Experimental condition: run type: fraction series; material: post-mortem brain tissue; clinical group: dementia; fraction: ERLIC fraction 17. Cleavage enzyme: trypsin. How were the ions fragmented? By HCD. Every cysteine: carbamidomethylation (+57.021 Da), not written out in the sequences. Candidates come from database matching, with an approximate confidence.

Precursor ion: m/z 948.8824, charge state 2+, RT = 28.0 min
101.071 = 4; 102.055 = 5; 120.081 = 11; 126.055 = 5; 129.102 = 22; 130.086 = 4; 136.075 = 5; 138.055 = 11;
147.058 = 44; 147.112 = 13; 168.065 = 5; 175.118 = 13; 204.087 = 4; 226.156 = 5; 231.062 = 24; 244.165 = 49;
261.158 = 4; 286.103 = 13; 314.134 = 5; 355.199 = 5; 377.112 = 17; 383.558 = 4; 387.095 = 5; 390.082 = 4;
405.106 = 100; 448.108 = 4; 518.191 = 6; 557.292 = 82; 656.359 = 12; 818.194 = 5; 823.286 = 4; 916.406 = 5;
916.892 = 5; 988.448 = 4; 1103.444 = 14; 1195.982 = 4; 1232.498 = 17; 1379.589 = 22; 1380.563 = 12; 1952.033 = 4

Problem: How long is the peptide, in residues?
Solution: The peptide is 16 residues long.

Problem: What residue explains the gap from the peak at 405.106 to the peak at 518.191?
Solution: The separation is 113.085, consistent with leucine or isoleucine (L/I) at residue mass 113.084.

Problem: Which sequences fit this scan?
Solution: [+43.0058]-DDMIFEDCGDVPSEPK
Est. probability: 99%

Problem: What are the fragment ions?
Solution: 147.112 is y1 +K; 244.165 is y2 +P; 557.292 is y5 +PSE; 656.359 is y6 +V; 988.448 is y9 +CGD; 1232.498 is y11 +ED; 1379.589 is y12 +F; 405.106 is b3 +[+43.0058]-DDM; 518.191 is b4 +I; 129.102 is y1-H2O; 130.086 is y1-NH3; 226.156 is y2-H2O; 355.199 is y3-H2O; 387.095 is b3-H2O; 377.112 is a3; 261.158 is internal IF; 314.134 is internal PSE; 102.055 is E immonium; 120.081 is F immonium

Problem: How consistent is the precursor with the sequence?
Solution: theoretical_mz=948.8849; error=-2.7 ppm.

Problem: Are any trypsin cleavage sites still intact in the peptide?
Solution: None were missed.